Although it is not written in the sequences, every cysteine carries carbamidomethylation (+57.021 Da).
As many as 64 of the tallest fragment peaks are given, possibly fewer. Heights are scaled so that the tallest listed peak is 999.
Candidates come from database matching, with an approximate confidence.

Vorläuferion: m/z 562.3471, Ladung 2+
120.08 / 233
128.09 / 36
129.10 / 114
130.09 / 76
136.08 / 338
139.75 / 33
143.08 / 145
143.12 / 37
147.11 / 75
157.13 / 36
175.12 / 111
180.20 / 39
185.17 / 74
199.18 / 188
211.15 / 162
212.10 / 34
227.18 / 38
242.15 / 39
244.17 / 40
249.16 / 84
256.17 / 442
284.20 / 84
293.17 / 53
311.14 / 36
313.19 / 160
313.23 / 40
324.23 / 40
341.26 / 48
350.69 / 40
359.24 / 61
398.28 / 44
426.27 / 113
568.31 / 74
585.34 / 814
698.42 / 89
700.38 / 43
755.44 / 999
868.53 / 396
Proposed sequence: AALIGIPEALR
Estimated probability: 99%
Mods: none
Elemental formula: C51H90N14O14
Calculated monoisotopic mass: 1122.6761 Da
Measured neutral mass: 1122.680 Da
Stretches of unproven order: P7-E8, A9-L10
Fragment assignments: [(755.44, "y7+"), (585.34, "y5+"), (256.17, "b3+"), (868.53, "y8+"), (199.18, "internal LI-CO"), (211.15, "internal IP"), (143.08, "b2+"), (426.27, "b5+"), (175.12, "y1+"), (698.42, "y6+"), (284.20, "internal LIG"), (568.31, "y5-NH3+"), (359.24, "y3+"), (293.17, "y5++"), (398.28, "a5+"), (227.18, "internal LI")]

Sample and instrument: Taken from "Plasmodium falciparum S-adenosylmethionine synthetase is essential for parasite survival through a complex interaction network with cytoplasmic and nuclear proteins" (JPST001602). Sample details: organism: Plasmodium falciparum; strain: NF54; extract: streptavidin pull-down of biotinylated proteins; method: nanoLC-MS/MS Orbitrap Exploris 480 DDA positive mode. Protease used: trypsin. Fragmentation technique: HCD.